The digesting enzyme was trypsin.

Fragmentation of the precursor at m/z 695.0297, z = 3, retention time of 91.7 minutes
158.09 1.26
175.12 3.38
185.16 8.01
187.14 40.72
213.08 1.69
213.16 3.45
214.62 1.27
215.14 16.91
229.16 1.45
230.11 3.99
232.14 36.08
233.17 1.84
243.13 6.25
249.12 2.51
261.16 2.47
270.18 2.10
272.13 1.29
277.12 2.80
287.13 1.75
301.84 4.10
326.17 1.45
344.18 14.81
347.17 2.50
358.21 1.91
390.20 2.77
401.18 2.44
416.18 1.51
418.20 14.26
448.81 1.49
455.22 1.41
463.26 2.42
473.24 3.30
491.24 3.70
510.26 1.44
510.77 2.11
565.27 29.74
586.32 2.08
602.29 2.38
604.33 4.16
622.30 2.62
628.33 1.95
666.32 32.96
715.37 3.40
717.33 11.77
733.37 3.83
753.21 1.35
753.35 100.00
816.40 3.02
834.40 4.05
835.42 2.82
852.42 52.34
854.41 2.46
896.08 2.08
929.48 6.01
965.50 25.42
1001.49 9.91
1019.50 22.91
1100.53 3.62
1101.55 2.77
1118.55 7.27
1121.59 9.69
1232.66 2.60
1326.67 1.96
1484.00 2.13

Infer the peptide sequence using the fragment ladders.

The uncharged mass of the precursor at m/z 695.0297 (3+) is 2082.067 Da.

y ions in order from the C-terminus, measured from water plus a proton (19.018):
y1 175.12: +156.10 = R
y2 232.14: +57.02 = G
y3 347.17: +115.03 = D
y4 418.20: +71.03 = A
y5 565.27: +147.07 = F
y6 666.32: +101.05 = T
y7 753.35: +87.03 = S
y8 852.42: +99.07 = V
y9 965.50: +113.08 = L/I
y? 1121.59: +156.09 = a gap consistent with R, or G + V
Step from the last y ion to MH+: 961.48 = a gap of unknown composition

The b ions, taken from the N-terminus, build up from a proton (1.007):
b2 215.14: +214.13 = a gap consistent with L/I + T
b3 344.18: +129.04 = E
b4 491.24: +147.06 = F
b5 604.33: +113.09 = L/I
b6 733.37: +129.04 = E
b? 1019.50: +286.13 = a gap of unknown composition
b? 1118.55: +99.05 = V

Between the cleavages of b 733.37 and y 1121.59, by the precursor mass: 229.12 = a gap consistent with Q + T
Between the cleavages of b 1019.50 and y 1121.59, by the precursor mass: 57.01 = G

Together the steps give [gap 214.13]EFLE[gap 229.12]GVLVSTFADGR, with each open stretch written as its mass. Read L as L or I.

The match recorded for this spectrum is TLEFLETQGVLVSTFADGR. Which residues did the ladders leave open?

214.13 = TL (calculated 214.132)
229.12 = TQ (calculated 229.106)
The whole peptide comes to 2082.063 Da, against 2082.067 measured.

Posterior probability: 99%
Annotation:
- 158.09: y1-NH3
- 175.12: y1
- 185.16: internal VL-CO
- 187.14: a2
- 213.16: internal VL
- 215.14: b2
- 230.11: internal TQ
- 232.14: y2
- 233.17: internal FL-CO
- 243.13: internal LE
- 249.12: internal TF
- 261.16: internal FL
- 270.18: internal GVL
- 277.12: internal EF
- 287.13: internal TQG
- 326.17: b3-H2O
- 344.18: b3
- 347.17: y3
- 390.20: internal LEF
- 401.18: y4-NH3
- 416.18: internal ETQG
- 418.20: y4
- 473.24: b4-H2O
- 491.24: b4
- 565.27: y5
- 586.32: b5-H2O
- 604.33: b5
- 666.32: y6
- 715.37: b6-H2O
- 733.37: b6
- 753.35: y7
- 816.40: b7-H2O
- 834.40: y8-H2O
- 852.42: y8
- 965.50: y9
- 1001.49: b9-H2O
- 1019.50: b9
- 1101.55: b10-NH3
- 1118.55: b10
- 1121.59: y11